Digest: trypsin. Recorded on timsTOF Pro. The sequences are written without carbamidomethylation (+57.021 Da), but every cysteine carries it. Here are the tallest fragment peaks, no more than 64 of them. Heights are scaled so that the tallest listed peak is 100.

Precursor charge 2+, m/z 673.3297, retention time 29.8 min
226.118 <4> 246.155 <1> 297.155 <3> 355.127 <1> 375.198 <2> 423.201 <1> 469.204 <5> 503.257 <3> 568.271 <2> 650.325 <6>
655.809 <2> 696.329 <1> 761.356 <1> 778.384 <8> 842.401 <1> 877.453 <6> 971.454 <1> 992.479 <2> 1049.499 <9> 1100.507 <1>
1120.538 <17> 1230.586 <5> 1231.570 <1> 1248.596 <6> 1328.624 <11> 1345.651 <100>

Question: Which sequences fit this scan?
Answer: PQAGDVQFQEAR
Confidence: 99%

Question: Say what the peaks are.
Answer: b2 (226.118), y2 (246.155), b3 (297.155), y3 (375.198), b5 (469.204), y4 (503.257), b6 (568.271), y5 (650.325), b7 (696.329), y6-NH3 (761.356), y6 (778.384), y7 (877.453), b9 (971.454), y8 (992.479), y9 (1049.499), b10 (1100.507), y10 (1120.538), y11-H2O (1230.586), y11-NH3 (1231.570), y11 (1248.596), p (1345.651)